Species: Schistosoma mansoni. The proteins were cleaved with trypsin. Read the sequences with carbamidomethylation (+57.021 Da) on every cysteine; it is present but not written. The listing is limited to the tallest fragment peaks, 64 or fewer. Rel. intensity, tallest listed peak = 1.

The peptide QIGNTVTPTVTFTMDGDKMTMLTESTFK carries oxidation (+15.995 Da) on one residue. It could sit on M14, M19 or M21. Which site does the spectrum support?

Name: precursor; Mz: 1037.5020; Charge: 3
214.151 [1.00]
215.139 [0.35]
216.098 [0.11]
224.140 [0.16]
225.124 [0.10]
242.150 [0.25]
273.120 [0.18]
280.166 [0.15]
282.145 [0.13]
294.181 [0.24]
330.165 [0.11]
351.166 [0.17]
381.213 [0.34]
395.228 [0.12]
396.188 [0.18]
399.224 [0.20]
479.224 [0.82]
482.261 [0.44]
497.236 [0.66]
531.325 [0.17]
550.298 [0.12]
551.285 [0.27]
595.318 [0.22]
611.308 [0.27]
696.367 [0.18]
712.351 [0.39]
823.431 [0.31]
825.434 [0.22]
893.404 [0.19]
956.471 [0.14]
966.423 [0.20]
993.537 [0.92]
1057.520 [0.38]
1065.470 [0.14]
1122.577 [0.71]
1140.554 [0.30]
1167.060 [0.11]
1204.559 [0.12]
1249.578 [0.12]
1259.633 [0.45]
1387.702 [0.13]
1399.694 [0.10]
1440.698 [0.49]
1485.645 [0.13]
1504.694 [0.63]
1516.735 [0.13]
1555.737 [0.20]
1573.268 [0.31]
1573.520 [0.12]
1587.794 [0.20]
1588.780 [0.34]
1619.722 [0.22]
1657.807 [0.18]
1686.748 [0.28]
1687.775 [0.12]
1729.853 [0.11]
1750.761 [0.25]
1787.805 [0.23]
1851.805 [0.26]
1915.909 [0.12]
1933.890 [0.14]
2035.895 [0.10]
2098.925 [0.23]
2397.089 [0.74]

Localized to M19: QIGNTVTPTVTFTMDGDKM[+15.9949]TMLTESTFK. It is M19, and not M21, that fits y8 at 956.471 and y9 at 1057.520. y10 at 1204.559, y13 at 1504.694 and y14 at 1619.722 will fit M19 but will not fit M14.

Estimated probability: 90%
Fragment assignments:
  216.098 NT internal
  224.140 b2-H2O
  225.124 b2-NH3
  242.150 b2
  273.120 GNT internal
  282.145 b3-NH3
  294.181 y2
  395.228 y3
  396.188 b4-NH3
  399.224 TVTP internal
  482.261 y4
  497.236 b5-NH3
  595.318 b6-H2O
  611.308 y5
  696.367 b7-H2O
  712.351 y6
  825.434 y7
  956.471 y8
  993.537 b10-H2O
  1057.520 y9
  1140.554 y10-CH4SO
  1204.559 y10
  1249.578 y22^2+
  1440.698 y13-CH4SO
  1504.694 y13
  1555.737 precursor^2+
  1588.780 b15-H2O
  1619.722 y14
  1750.761 y15
  1787.805 y16-CH4SO
  1851.805 y16
  2397.089 y21
Likely co-fragmented peptide: TLDSDSTLPEGTSQDKTNLNIWAAAEQHEGIYEGTVVR/4 at m/z 1037.25, with b2 215.139, b3 330.165, y5 531.325, y7 823.431, y10 1122.577, y11 1259.633, y12 1387.702, y13 1516.735, y16 1729.853